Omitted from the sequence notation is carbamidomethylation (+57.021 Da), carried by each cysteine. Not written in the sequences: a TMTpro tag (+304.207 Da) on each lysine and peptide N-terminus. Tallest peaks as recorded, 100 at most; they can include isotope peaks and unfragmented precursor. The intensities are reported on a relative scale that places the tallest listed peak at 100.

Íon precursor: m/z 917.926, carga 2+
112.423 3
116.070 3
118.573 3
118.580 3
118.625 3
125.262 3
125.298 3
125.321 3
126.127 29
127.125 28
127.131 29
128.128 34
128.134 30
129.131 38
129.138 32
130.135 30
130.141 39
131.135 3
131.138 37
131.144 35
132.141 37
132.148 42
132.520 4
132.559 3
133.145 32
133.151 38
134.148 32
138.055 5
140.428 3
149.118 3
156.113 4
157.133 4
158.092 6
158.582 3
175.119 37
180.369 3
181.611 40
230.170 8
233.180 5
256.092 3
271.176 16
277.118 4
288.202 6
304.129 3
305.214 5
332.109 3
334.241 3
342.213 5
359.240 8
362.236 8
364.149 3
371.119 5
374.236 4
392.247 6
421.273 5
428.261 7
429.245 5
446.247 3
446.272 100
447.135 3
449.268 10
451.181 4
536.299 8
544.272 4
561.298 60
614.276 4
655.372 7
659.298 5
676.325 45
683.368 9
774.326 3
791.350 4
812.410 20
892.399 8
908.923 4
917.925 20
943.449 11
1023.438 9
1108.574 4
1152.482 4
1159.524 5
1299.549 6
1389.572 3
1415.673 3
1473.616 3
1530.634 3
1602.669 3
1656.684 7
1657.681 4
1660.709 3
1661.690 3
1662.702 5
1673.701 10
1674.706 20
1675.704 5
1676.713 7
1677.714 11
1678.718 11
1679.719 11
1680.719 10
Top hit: GSSFEMTDDDSAIR 99%
Mods: only the fixed ones; Monoisotopic mass: 1833.8375 Da; Backbone bonds with an ion: 13 of 13; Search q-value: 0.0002; From protein: ATP-dependent RNA helicase DHX30 (DHX30, Q7L2E3); Protein positions: 224-237; Taxon: Homo sapiens; Measured neutral mass: 1833.837 Da; Residues whose order the peaks leave open: none
Assignments: 175.119 is y1; 288.202 is y2; 359.240 is y3; 446.272 is y4; 561.298 is y5; 676.325 is y6; 791.350 is y7; 892.399 is y8; 1023.438 is y9; 1152.482 is y10; 1299.549 is y11; 1473.616 is y13; 362.236 is b1; 449.268 is b2; 536.299 is b3; 683.368 is b4; 812.410 is b5; 943.449 is b6; 1159.524 is b8; 1389.572 is b10; 158.092 is y1-NH3; 271.176 is y2-NH3; 342.213 is y3-NH3; 428.261 is y4-H2O; 429.245 is y4-NH3; 544.272 is y5-NH3; 659.298 is y6-NH3; 774.326 is y7-NH3; 334.241 is a1; 421.273 is a2; 655.372 is a4; 908.923 is p-H2O(2+); 917.925 is p(2+); 277.118 is int. FE; 332.109 is int. TDD; 364.149 is int. SFE; 447.135 is int. TDDD; 451.181 is int. SSFE; 305.214 is tag ion; 126.127 is reporter; 127.125 is reporter; 127.131 is reporter; 128.128 is reporter; 128.134 is reporter; 129.131 is reporter; 129.138 is reporter; 130.135 is reporter; 130.141 is reporter; 131.135 is reporter; 131.138 is reporter; 131.144 is reporter; 132.141 is reporter; 132.148 is reporter; 133.145 is reporter; 133.151 is reporter; 134.148 is reporter

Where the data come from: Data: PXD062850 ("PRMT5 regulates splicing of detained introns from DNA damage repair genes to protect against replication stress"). Sample origin: Homo sapiens. Sample conditions: material: Merkel cell carcinoma cells. Digestion: trypsin. Acquisition: HCD on Orbitrap Eclipse.